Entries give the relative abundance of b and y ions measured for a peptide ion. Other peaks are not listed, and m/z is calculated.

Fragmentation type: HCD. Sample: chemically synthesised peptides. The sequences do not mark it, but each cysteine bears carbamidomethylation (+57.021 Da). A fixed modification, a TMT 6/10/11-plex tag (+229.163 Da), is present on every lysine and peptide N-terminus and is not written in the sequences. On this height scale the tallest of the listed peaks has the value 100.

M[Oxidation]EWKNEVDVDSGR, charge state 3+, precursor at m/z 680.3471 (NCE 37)
* 175.12 -> 19 <y1>
* 232.14 -> 3 <y2>
* 319.17 -> 100 <y3>
* 377.21 -> 2 <b1>
* 434.20 -> 4 <y4>
* 506.25 -> 2 <b2>
* 525.30 -> 2 <b4^2+>
* 533.27 -> 39 <y5>
* 582.32 -> 2 <b5^2+>
* 646.84 -> 4 <b6^2+>
* 648.29 -> 6 <y6>
* 696.37 -> 2 <b7^2+>
* 747.36 -> 7 <y7>
* 753.89 -> 7 <b8^2+>
* 767.40 -> 10 <y11^2+>
* 831.92 -> 10 <y12^2+>
* 860.93 -> 5 <b10^2+>
* 876.41 -> 3 <y8>
* 932.96 -> 1 <b12^2+>
* 990.45 -> 5 <y9>

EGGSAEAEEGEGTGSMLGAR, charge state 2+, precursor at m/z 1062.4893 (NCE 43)
* 175.12 -> 94 <y1>
* 246.16 -> 8 <y2>
* 303.18 -> 25 <y3>
* 359.21 -> 77 <b1>
* 416.23 -> 23 <b2>
* 473.26 -> 30 <b3>
* 547.30 -> 14 <y5>
* 560.29 -> 62 <b4>
* 631.32 -> 54 <b5>
* 634.33 -> 12 <y6>
* 691.36 -> 18 <y7>
* 760.37 -> 100 <b6>
* 792.40 -> 6 <y8>
* 831.40 -> 57 <b7>
* 849.42 -> 52 <y9>
* 960.45 -> 55 <b8>
* 1035.49 -> 39 <y11>
* 1089.49 -> 25 <b9>
* 1146.51 -> 13 <b10>
* 1164.53 -> 21 <y12>
* 1275.55 -> 16 <b11>
* 1364.61 -> 24 <y14>
* 1493.65 -> 7 <y15>

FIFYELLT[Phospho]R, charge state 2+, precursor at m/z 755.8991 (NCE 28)
* 175.12 -> 85 <y1>
* 377.24 -> 100 <b1>
* 490.32 -> 65 <b2>
* 582.30 -> 8 <y4>
* 637.39 -> 49 <b3>
* 800.45 -> 29 <b4>
* 929.50 -> 92 <b5>
* 1042.58 -> 45 <b6>
* 1155.67 -> 23 <b7>

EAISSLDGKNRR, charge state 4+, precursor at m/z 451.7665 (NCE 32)
* 175.12 -> 24 <y1>
* 287.19 -> 100 <y5^3+>
* 325.53 -> 3 <y6^3+>
* 331.22 -> 3 <y2>
* 359.21 -> 16 <b1>
* 363.22 -> 3 <y7^3+>
* 392.23 -> 5 <y8^3+>
* 421.24 -> 11 <y9^3+>
* 430.25 -> 76 <b2>
* 458.94 -> 3 <y10^3+>
* 482.62 -> 5 <y11^3+>
* 487.79 -> 18 <y6^2+>
* 543.33 -> 37 <b3>
* 543.98 -> 13 <b11^3+>
* 544.33 -> 29 <y7^2+>
* 587.85 -> 16 <y8^2+>
* 630.37 -> 16 <b4>
* 631.36 -> 32 <y9^2+>
* 687.90 -> 5 <y10^2+>
* 717.40 -> 18 <b5>
* 723.42 -> 8 <y11^2+>
* 945.51 -> 32 <b7>

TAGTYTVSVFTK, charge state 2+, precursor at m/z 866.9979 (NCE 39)
* 331.22 -> 85 <b1>
* 376.28 -> 100 <y1>
* 402.26 -> 55 <b2>
* 459.28 -> 46 <b3>
* 477.32 -> 83 <y2>
* 560.32 -> 71 <b4>
* 624.39 -> 100 <y3>
* 723.39 -> 46 <b5>
* 810.49 -> 75 <y5>
* 824.44 -> 77 <b6>
* 909.56 -> 26 <y6>
* 923.50 -> 45 <b7>
* 1010.54 -> 68 <b8>
* 1109.60 -> 15 <b9>
* 1173.67 -> 17 <y8>
* 1256.67 -> 14 <b10>
* 1274.72 -> 5 <y9>
* 1331.74 -> 11 <y10>
* 1357.72 -> 8 <b11>
* 1402.78 -> 9 <y11>

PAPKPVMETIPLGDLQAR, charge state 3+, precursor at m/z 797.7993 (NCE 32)
* 175.12 -> 9 <y1>
* 398.26 -> 19 <b2>
* 426.79 -> 26 <b4^2+>
* 435.25 -> 13 <y8^2+>
* 487.30 -> 45 <y4>
* 524.85 -> 18 <b6^2+>
* 590.37 -> 19 <b7^2+>
* 654.89 -> 37 <b8^2+>
* 659.35 -> 9 <y6>
* 705.41 -> 69 <b9^2+>
* 761.96 -> 100 <b10^2+>
* 772.43 -> 6 <y7>
* 867.03 -> 6 <b12^2+>
* 869.48 -> 89 <y8>
* 953.05 -> 24 <b14^2+>
* 982.57 -> 4 <y9>
* 997.57 -> 25 <y16^2+>
* 1083.62 -> 9 <y10>
* 1109.14 -> 3 <b17^2+>
* 1212.66 -> 8 <y11>
* 1343.70 -> 6 <y12>
* 1522.91 -> 3 <b10>
* 1539.82 -> 4 <y14>

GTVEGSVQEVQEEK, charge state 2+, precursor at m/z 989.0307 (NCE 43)
* 287.19 -> 40 <b1>
* 376.28 -> 73 <y1>
* 388.24 -> 100 <b2>
* 487.31 -> 66 <b3>
* 505.32 -> 48 <y2>
* 616.35 -> 71 <b4>
* 634.36 -> 30 <y3>
* 673.37 -> 46 <b5>
* 760.40 -> 85 <b6>
* 762.42 -> 28 <y4>
* 859.47 -> 33 <b7>
* 861.49 -> 22 <y5>
* 987.53 -> 41 <b8>
* 990.53 -> 9 <y6>
* 1116.57 -> 41 <b9>
* 1118.59 -> 8 <y7>
* 1215.64 -> 10 <b10>
* 1343.70 -> 7 <b11>
* 1361.71 -> 7 <y10>
* 1472.74 -> 4 <b12>

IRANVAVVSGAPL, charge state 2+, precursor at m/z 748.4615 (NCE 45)
* 132.10 -> 1 <y1>
* 229.15 -> 100 <y2>
* 300.19 -> 1 <y3>
* 343.25 -> 8 <b1>
* 427.77 -> 56 <b6^2+>
* 477.31 -> 32 <b7^2+>
* 499.36 -> 5 <b2>
* 526.84 -> 9 <b8^2+>
* 570.36 -> 4 <b9^2+>
* 598.87 -> 2 <b10^2+>
* 684.44 -> 5 <b4>
* 783.50 -> 6 <b5>
* 854.54 -> 21 <b6>
* 953.61 -> 14 <b7>
* 1052.68 -> 1 <b8>
* 1139.71 -> 1 <b9>
* 1196.73 -> 5 <b10>

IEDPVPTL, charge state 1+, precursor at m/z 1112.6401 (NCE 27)
* 330.20 -> 12 <y3>
* 343.25 -> 7 <b1>
* 472.30 -> 11 <b2>
* 526.32 -> 3 <y5>
* 587.32 -> 100 <b3>
* 684.38 -> 8 <b4>
* 783.45 -> 80 <b5>
* 880.50 -> 2 <b6>
* 981.55 -> 6 <b7>

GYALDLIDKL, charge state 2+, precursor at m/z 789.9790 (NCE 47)
* 287.19 -> 80 <b1>
* 450.26 -> 75 <b2>
* 473.29 -> 3 <y6^2+>
* 489.36 -> 55 <y2>
* 521.29 -> 59 <b3>
* 604.39 -> 12 <y3>
* 634.38 -> 17 <b4>
* 717.47 -> 8 <y4>
* 749.40 -> 100 <b5>
* 830.55 -> 5 <y5>
* 862.49 -> 12 <b6>
* 945.58 -> 3 <y6>
* 975.57 -> 3 <b7>
* 1058.67 -> 1 <y7>
* 1090.60 -> 5 <b8>

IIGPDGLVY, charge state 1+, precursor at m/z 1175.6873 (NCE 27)
* 343.25 -> 38 <b1>
* 456.34 -> 71 <b2>
* 513.36 -> 30 <b3>
* 663.33 -> 8 <y6>
* 720.36 -> 15 <y7>
* 725.44 -> 100 <b5>
* 782.46 -> 15 <b6>
* 833.44 -> 19 <y8>
* 895.55 -> 55 <b7>
* 994.61 -> 70 <b8>

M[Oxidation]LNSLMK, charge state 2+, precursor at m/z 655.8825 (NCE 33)
* 376.28 -> 100 <y1>
* 377.21 -> 59 <b1>
* 490.29 -> 17 <b2>
* 507.32 -> 60 <y2>
* 604.33 -> 13 <b3>
* 620.40 -> 32 <y3>
* 691.36 -> 10 <b4>
* 707.43 -> 42 <y4>
* 804.45 -> 17 <b5>
* 821.48 -> 44 <y5>
* 934.56 -> 44 <y6>